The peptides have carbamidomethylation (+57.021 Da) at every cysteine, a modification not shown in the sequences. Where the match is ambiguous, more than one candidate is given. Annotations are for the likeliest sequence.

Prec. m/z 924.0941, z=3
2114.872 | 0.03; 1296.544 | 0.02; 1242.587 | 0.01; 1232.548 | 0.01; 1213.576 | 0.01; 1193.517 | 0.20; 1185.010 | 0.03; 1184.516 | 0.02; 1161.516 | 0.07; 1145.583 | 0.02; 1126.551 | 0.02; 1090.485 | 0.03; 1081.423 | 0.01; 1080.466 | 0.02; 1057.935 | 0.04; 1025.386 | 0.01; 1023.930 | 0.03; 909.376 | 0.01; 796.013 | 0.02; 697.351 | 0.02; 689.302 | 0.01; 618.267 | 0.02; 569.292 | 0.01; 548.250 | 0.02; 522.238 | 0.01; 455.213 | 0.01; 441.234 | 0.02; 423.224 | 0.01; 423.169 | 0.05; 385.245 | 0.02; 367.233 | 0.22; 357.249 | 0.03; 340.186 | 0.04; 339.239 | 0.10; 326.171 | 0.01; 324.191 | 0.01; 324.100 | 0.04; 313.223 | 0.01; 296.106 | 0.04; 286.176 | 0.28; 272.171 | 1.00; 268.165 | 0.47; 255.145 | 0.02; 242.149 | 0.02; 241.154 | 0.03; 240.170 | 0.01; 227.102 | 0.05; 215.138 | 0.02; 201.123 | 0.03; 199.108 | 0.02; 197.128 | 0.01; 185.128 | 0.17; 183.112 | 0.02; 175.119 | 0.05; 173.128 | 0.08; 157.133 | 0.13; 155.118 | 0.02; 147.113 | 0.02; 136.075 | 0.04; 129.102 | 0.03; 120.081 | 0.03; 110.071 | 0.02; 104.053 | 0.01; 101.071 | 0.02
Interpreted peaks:
ion	m/z
imm(Q)	101.071
imm(M)	104.053
imm(F)	120.081
a2	157.133
int TV-CO	173.128
y1	175.119
int TV-H2O	183.112
b2	185.128
int VP	197.128
int PE-CO	199.108
int TV	201.123
int LT	215.138
int PE	227.102
y2-NH3	255.145
b3-H2O	268.165
y2	272.171
b3	286.176
int VPE	326.171
int PEL	340.186
a4	357.249
b4-H2O	367.233
b4	385.245
int PELT	441.234
int PELTQ	569.292
y5	618.267
y6	689.302
int PELTQQ	697.351
y15^2	909.376
y17^2	1023.930
y18^2	1080.466
y9	1081.423
y20-CH4SO^2	1161.516
y20-H2O^2	1184.516
y20-NH3^2	1185.010
y20^2	1193.517
y11-CH4SO	1232.548
y11	1296.544
What it could be:
1) ALTVPELTQQMFDSKNMM(ox)AACDPR (possible, 50%)
2) ALTVPELTQQMFDSKNM(ox)MAACDPR (possible, 45%)
Localization is not certain.
Measured neutral mass: 2769.260 Da

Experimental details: Sample species: Homo sapiens. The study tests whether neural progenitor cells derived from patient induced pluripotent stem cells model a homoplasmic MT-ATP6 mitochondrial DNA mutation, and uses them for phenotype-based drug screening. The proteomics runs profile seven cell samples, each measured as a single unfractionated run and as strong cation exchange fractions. Sample conditions: method: strong cation exchange fractionation; extract: strong cation exchange peptide fraction; fraction: SCX fraction X. Digestion: trypsin. Fragmentation type: HCD.